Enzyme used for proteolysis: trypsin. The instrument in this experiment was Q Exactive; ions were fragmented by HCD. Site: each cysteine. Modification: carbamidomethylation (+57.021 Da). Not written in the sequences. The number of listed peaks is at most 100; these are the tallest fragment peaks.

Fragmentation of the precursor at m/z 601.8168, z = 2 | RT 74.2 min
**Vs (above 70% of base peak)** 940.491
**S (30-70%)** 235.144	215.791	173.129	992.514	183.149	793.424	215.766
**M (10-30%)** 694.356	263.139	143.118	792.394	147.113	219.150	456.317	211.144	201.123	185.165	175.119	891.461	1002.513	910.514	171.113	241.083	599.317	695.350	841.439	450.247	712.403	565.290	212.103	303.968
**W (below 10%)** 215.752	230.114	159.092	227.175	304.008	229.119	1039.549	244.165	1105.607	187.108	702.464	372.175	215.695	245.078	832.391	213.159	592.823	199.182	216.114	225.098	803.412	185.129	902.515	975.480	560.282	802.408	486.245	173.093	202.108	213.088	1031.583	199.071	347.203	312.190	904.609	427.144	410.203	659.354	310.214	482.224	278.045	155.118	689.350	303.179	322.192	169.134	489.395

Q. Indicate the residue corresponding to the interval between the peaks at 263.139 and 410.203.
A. The spacing of 147.064 matches phenylalanine (F), whose residue mass is 147.068.

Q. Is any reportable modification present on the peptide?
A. Negative.

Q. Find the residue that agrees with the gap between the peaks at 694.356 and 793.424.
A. The spacing comes out at 99.068. That corresponds to valine (V), residue mass 99.068.

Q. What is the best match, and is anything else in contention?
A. YVFVENLYR (95%)

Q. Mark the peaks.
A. y1 = 175.119; y5 = 694.356; y6 = 793.424; y7 = 940.491; y8 = 1039.549; b2 = 263.139; b3 = 410.203; a2 = 235.144

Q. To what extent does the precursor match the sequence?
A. The error is +4.9 ppm, given a calculated m/z of 601.8139.

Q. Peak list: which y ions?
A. y1, y5, y6, y7 and y8.

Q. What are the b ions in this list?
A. b2 and b3.

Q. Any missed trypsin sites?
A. No missed sites.